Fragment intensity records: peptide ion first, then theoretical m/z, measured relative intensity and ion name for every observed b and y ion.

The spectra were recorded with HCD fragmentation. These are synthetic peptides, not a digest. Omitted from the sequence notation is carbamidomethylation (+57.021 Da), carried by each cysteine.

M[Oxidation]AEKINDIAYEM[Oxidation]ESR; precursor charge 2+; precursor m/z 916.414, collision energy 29
[175.119,17] y1+ | [219.080,87] b2+ | [262.151,40] y2+ |
[348.122,87] b3+ | [476.217,30] b4+ | [538.229,12] y4+ |
[589.301,58] b5+ | [667.272,20] y5+ | [703.344,18] b6+ |
[742.856,46] y12++ | [807.377,23] y13++ | [818.371,32] b7+ |
[830.335,44] y6+ | [901.372,86] y7+ | [931.455,11] b8+ |
[1002.492,15] b9+ | [1014.456,53] y8+ | [1129.483,36] y9+ |
[1243.526,100] y10+ | [1356.610,82] y11+ | [1484.705,22] y12+

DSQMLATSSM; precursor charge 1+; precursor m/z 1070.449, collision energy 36
[150.058,4] y1+ | [203.066,10] b2+ | [237.090,11] y2+ |
[324.122,5] y3+ | [331.125,100] b3+ | [425.170,5] y4+ |
[462.165,72] b4+ | [496.207,4] y5+ | [575.249,24] b5+ |
[609.291,1] y6+ | [646.286,11] b6+ | [747.334,3] b7+

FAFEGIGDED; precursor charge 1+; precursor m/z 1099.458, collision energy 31
[219.113,100] b2+ | [263.087,27] y2+ | [366.181,49] b3+ |
[378.114,11] y3+ | [435.136,22] y4+ | [495.224,14] b4+ |
[548.220,24] y5+ | [552.245,42] b5+ | [605.241,32] y6+ |
[665.329,10] b6+ | [734.284,10] y7+ | [837.378,4] b8+ |
[881.352,8] y8+

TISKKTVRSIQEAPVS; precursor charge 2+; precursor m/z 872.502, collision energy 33
[215.139,24] b2+ | [302.171,100] y3+ | [373.208,8] y4+ |
[621.880,20] b11++ | [686.401,44] b12++ | [721.920,96] y13++ |
[770.446,47] b14++ | [819.981,33] b15++ | [914.578,9] b8+ |
[1114.694,9] b10+ | [1186.643,44] y11+ | [1242.753,10] b11+ |
[1314.738,37] y12+ | [1371.795,29] b12+ | [1442.833,56] y13+